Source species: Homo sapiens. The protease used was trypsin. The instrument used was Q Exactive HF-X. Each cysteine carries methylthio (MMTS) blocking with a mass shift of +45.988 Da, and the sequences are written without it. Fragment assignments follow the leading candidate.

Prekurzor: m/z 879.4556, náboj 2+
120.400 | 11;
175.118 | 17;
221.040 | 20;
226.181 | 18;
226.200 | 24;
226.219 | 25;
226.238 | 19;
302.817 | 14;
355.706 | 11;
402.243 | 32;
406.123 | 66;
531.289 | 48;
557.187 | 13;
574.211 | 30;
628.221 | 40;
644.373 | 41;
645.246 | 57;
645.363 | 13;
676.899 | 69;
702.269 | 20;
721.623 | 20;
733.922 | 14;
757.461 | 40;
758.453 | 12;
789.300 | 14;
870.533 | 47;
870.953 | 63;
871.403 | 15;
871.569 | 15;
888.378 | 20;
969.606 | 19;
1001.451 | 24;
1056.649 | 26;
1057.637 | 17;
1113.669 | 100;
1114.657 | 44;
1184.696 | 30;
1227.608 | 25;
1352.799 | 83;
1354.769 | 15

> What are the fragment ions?
175.118 → y1
402.243 → y3
531.289 → y4
644.373 → y5
757.461 → y6
870.533 → y7
969.606 → y8
1056.649 → y9
1113.669 → y10
1184.696 → y11
1352.799 → y13
676.899 → y13^2
733.922 → y14^2
221.040 → b2
406.123 → b4
574.211 → b6
645.246 → b7
702.269 → b8
789.300 → b9
888.378 → b10
1001.451 → b11
1227.608 → b13
557.187 → b6-NH3
628.221 → b7-NH3
870.953 → precursor-NH3^2

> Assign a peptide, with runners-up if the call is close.
ACANPAAGSVILLENLR - secure, 99%

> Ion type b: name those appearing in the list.
b2, b4, b6, b7, b8, b9, b10, b11 and b13.

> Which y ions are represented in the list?
y1, y3, y4, y5, y6, y7, y8, y9, y10, y11, y13 and y14.

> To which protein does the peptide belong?
Phosphoglycerate kinase 1 (PGK1, P00558), residues 107 to 123.

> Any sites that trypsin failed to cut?
None present.